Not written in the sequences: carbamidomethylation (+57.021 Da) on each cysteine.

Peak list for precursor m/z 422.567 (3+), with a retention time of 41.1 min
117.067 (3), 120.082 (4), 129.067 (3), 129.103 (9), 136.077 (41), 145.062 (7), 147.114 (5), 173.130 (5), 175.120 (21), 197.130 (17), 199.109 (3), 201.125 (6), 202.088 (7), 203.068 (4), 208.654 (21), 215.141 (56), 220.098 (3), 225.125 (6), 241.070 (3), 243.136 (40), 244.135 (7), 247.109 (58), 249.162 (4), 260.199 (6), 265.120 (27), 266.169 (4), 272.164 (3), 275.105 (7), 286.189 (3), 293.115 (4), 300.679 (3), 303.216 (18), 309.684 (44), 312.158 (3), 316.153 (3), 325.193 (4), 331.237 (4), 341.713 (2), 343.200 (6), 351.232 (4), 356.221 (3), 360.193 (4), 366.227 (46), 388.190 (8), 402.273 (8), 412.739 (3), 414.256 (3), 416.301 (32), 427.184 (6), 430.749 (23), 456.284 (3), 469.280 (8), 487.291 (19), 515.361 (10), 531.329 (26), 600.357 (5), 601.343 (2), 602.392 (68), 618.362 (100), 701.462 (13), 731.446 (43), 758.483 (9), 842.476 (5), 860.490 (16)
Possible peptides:
#1 EYLEISDIKR (99%)
PTMs: none | Calculated mass: 1264.6663 Da | Intensity explained: 68% | Protein match: Opioid-binding protein/cell adhesion molecule (OPCML, Q14982)
Ion assignments: y(1) = 175.120, y(2) = 303.216, y(3) = 416.301, y(3)^2+ = 208.654, y(4) = 531.329, y(4)^2+ = 266.169, y(5) = 618.362, y(5)^2+ = 309.684, y(6) = 731.446, y(6)^2+ = 366.227, y(7) = 860.490, y(7)^2+ = 430.749, y(8)^2+ = 487.291, b(2) = 293.115, y(2)-NH3 = 286.189, y(5)-H2O = 600.357, y(5)-H2O^2+ = 300.679, y(7)-H2O = 842.476, b(2)-H2O = 275.105, b(3)-H2O = 388.190, a(2) = 265.120, internal IS-CO = 173.130, internal IS = 201.125, internal SD = 203.068, internal LE-CO = 215.141, internal LE-H2O = 225.125, internal LE = 243.136, internal ISD = 316.153, internal LEI = 356.221, immonium Y = 136.077

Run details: Taxon: Homo sapiens. The data were collected using HCD fragmentation.